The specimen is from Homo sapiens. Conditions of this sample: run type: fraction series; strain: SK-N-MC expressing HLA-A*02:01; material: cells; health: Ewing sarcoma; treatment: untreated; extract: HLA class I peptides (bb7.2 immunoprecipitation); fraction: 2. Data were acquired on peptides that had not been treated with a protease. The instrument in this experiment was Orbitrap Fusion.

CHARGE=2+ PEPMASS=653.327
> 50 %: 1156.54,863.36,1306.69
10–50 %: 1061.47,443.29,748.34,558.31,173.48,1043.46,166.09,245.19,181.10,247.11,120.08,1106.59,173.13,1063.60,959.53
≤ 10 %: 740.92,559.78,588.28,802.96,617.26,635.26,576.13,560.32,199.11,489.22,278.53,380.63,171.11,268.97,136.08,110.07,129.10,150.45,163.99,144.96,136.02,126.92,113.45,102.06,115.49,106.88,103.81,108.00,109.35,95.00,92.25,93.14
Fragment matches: {"102.06": "imm(E)", "171.11": "internal-PT-CO", "181.10": "internal-PT-H2O", "199.11": "internal-PT", "245.19": "y2", "247.11": "b2", "443.29": "y4", "558.31": "y5", "635.26": "b5", "748.34": "b6", "863.36": "b7", "1043.46": "b9-H2O", "1061.47": "b9", "1156.54": "b10-H2O"}
Leading candidate: VM[Oxidation]MEQLDPTLL
ID confidence: 95%
Modified residues: oxidation on M2
Chemical formula: C56H96N12O19S2
Intensity explained: 57%
Backbone bonds with an ion: 5 of 10
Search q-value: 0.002
Protein: Transcriptional repressor CTCF (CTCF, P49711)
Species: Homo sapiens
Precursor neutral mass: 1304.639 Da
Residues whose order the peaks leave open: V1-M2, M3-Q5, P8-T9